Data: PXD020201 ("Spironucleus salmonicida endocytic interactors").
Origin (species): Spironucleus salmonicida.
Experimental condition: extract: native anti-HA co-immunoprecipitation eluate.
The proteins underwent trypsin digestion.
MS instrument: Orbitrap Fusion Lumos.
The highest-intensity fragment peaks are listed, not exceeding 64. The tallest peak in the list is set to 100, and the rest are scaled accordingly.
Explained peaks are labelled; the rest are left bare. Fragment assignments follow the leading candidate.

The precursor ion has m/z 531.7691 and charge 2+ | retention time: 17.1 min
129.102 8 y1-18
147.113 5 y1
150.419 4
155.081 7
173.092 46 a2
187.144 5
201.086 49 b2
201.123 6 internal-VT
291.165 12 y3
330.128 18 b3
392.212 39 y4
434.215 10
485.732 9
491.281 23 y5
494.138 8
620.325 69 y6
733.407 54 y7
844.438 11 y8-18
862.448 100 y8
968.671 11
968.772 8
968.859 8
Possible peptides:
  AEEIEVTGSK, probability 99%
PTMs: none
Formula: C44H75N11O19
Calculated monoisotopic mass: 1061.5241 Da
Mass error: -0.4 ppm
Cleavages seen: 7 of 9
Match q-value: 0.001
Protein: 40S ribosomal protein S7 (SS50377_11092, V6LX05)
Location: 42-51
Protein's organism: Spironucleus salmonicida
Measured neutral mass: 1061.524 Da
Stretches of unproven order: A1-E2, G8-S9